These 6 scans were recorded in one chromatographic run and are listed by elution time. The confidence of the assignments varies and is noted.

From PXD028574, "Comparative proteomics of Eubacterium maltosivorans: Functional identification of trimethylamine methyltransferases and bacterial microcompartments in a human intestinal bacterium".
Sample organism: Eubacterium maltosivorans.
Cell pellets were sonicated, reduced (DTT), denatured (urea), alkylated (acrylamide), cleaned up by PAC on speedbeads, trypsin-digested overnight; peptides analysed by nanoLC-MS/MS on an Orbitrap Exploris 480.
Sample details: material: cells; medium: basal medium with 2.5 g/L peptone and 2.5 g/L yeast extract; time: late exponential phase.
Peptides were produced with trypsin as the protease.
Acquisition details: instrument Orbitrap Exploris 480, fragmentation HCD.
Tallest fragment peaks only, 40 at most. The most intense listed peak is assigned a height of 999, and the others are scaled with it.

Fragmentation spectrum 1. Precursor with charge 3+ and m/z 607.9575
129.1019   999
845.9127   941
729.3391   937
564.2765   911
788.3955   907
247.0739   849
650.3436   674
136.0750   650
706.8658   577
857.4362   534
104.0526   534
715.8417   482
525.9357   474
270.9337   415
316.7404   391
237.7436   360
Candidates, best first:
  MDYNKEALKAHEAC[+71.0371]K (prob. 35%)
  none of these (prob. 65%)
Fragment matches:
- 104.0526: imm M
- 129.1019: y1-H2O
- 136.0750: imm Y
- 247.0739: b2
- 525.9357: y13^3+
- 564.2765: y14^3+
- 706.8658: y12^2+
- 715.8417: b12^2+
- 729.3391: y6
- 788.3955: y13^2+
- 845.9127: y14^2+
- 857.4362: y7

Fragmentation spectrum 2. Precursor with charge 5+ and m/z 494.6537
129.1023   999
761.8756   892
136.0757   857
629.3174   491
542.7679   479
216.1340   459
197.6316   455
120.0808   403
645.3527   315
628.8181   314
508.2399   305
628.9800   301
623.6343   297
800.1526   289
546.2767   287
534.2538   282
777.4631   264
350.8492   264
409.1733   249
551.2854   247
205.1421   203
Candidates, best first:
  KHGVYFSKPGNGIC[+71.0371]HQVEIER (prob. 35%)
  none of these (prob. 65%)
Fragment matches:
- 120.0808: imm F
- 136.0757: imm Y
- 216.1340: internal SK
- 508.2399: y13^3+
- 534.2538: y8-NH3^2+
- 542.7679: y8^2+
- 546.2767: y4
- 551.2854: b10^2+
- 628.9800: y16^3+
- 629.3174: y16^3+ iso1
- 645.3527: y5
- 761.8756: y13^2+

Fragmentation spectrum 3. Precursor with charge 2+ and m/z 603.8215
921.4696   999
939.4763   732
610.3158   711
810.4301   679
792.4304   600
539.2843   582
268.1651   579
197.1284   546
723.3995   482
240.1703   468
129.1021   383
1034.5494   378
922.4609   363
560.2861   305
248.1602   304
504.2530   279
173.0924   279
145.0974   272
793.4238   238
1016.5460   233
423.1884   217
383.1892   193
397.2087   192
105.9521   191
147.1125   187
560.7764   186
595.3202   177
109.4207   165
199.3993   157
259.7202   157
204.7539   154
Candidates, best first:
  ATLE[-18.0106]SLAYQTK (prob. 70%)
  ATLES[-18.0106]LAYQTK (prob. 10%)
  none of these (prob. 20%)
Positional isomers that this scan does not fully resolve.
Fragment matches (first sequence):
- 129.1021: y1-H2O
- 145.0974: a2
- 147.1125: y1
- 173.0924: b2
- 248.1602: y2
- 268.1651: b3-H2O
- 383.1892: internal E[-18.0106]SLA
- 397.2087: b4
- 539.2843: y4
- 595.3202: precursor-NH3^2+
- 610.3158: y5
- 723.3995: y6
- 792.4304: y7-H2O
- 793.4238: y7-NH3
- 810.4301: y7
- 921.4696: y8
- 1016.5460: y9-H2O
- 1034.5494: y9

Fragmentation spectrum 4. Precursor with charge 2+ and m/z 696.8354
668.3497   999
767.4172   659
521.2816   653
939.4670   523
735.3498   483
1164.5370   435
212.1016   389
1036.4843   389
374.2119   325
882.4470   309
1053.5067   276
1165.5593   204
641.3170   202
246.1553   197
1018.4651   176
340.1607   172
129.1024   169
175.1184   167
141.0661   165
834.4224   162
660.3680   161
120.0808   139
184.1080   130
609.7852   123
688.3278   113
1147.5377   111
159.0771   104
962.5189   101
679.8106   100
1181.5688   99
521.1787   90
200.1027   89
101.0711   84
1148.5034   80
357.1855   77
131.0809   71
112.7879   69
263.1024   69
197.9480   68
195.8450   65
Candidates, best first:
  GT[-18.0106]AQNGDVFFQAR (prob. 80%)
  none of these (prob. 20%)
Fragment matches:
- 101.0711: imm Q
- 120.0808: imm F
- 141.0661: b2
- 175.1184: y1
- 184.1080: a3
- 200.1027: internal AQ
- 212.1016: b3
- 246.1553: y2
- 340.1607: b4
- 357.1855: y3-NH3
- 374.2119: y3
- 521.2816: y4
- 668.3497: y5
- 688.3278: precursor-NH3^2+
- 767.4172: y6
- 882.4470: y7
- 939.4670: y8
- 1036.4843: y9-NH3
- 1053.5067: y9
- 1164.5370: y10-NH3
- 1181.5688: y10

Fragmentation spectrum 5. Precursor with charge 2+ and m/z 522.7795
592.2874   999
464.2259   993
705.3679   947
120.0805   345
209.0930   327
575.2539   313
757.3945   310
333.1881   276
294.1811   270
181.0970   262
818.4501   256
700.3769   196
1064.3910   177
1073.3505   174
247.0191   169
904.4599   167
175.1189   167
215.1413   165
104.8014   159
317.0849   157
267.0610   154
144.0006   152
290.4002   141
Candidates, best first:
  EPILQMTGR (prob. 99%)
Fragment matches:
- 175.1189: y1
- 209.0930: b2-H2O
- 333.1881: y3
- 464.2259: y4
- 575.2539: y5-NH3
- 592.2874: y5
- 705.3679: y6
- 818.4501: y7

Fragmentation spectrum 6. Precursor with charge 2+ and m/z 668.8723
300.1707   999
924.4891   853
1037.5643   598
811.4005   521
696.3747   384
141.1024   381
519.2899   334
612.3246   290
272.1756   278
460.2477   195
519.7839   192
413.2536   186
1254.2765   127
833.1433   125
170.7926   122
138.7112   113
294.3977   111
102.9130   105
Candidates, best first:
  LWILDHVEGVR (prob. 99%)
Fragment matches:
- 272.1756: a2
- 300.1707: b2
- 413.2536: b3
- 460.2477: y4
- 519.2899: y9^2+
- 612.3246: y10^2+
- 696.3747: y6
- 811.4005: y7
- 924.4891: y8
- 1037.5643: y9